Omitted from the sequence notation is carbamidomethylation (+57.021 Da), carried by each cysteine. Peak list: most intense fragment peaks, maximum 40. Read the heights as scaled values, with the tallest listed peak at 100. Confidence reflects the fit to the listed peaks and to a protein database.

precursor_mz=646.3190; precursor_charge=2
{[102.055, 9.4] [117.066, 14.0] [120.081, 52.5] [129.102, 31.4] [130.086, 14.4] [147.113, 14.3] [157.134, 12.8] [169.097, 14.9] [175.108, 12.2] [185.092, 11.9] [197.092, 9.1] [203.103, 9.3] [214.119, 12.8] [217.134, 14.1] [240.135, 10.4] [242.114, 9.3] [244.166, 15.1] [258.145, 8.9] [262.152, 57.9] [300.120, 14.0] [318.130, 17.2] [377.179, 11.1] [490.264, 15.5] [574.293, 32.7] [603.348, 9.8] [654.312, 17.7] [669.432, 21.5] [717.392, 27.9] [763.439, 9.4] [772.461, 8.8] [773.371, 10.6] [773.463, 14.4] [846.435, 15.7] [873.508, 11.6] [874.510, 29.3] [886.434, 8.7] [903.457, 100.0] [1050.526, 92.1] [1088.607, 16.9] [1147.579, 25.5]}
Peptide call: no peptide assigned
Observed mass: 1290.623 Da

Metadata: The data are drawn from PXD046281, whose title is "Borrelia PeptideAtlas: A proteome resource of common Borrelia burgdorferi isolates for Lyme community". The material is from Borreliella burgdorferi. The sample: run type: fraction series; strain: B31-5A4; extract: total proteome, high pH reversed-phase fractionation; fraction: fraction 12.